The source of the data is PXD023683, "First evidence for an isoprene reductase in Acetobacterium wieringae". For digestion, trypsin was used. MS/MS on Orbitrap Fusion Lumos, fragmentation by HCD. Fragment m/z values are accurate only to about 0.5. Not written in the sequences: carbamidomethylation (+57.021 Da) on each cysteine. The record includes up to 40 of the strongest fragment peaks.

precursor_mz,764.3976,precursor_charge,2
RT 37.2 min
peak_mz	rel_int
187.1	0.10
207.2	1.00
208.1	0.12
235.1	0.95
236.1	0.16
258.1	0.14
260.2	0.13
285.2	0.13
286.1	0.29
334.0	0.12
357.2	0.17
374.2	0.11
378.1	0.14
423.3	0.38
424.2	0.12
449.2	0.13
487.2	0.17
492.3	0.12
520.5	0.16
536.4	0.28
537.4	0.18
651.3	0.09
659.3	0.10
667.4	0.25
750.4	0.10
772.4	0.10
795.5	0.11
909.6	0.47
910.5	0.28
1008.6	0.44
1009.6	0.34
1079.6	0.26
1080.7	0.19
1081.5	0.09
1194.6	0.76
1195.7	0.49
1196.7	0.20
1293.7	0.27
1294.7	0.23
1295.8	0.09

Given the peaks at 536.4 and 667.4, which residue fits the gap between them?
Measured gap 131.0 versus residue mass 131.0: a match to methionine (M).

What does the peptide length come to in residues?
Residues: 13.

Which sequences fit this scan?
1) AYVDAVNQMLYIK | very strong

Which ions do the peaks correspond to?
260.2	y2
423.3	y3
536.4	y4
667.4	y5
795.5	y6
909.6	y7
1008.6	y8
1079.6	y9
1194.6	y10
1293.7	y11
235.1	b2
449.2	b4
207.2	a2
492.3	a5
424.2	y3 isotope
910.5	y7 isotope
1009.6	y8 isotope
1080.7	y9 isotope
1195.7	y10 isotope
1294.7	y11 isotope

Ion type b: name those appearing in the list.
b2 and b4.

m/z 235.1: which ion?
mz=235.1; ion=b2; description=the first 2 residues (AY), charge 1+